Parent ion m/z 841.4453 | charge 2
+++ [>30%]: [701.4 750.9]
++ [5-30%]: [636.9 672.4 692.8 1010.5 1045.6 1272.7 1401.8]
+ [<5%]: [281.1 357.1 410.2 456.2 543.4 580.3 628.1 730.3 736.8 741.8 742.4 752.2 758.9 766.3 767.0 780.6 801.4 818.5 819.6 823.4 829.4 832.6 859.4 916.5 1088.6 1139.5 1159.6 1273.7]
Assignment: (tmt)-TVIEPFENIEVY, 99%
Chemical formula: C76[13C]4H121N14[15N]O24 | Monoisotopic mass: 1680.8813 Da | Precursor mass error: -3.1 ppm | Explained intensity: 22% | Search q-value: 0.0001 | Organism: Rattus norvegicus | Measured neutral mass: 1680.876 Da
Peak labels:
mz,ion
281.1,y2
410.2,y3
543.4,b3
672.4,b4
832.6,parent-H2O^2
916.5,b6
1010.5,y8
1045.6,b7
1139.5,y9
1159.6,b8
1272.7,b9
1273.7,b9+i
1401.8,b10

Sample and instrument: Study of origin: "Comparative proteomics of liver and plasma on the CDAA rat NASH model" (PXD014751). Source species: Rattus norvegicus. Sample conditions: strain: Han Wistar (RjHan:WI); time: 12 weeks on diet; diet: CDAA and CSAA animals mixed in one TMT plex. The sample was digested using trypsin. Fragmentation was carried out by CID, with Orbitrap Fusion Lumos as the instrument. MS2 resolution: low (0.5 m/z tolerance).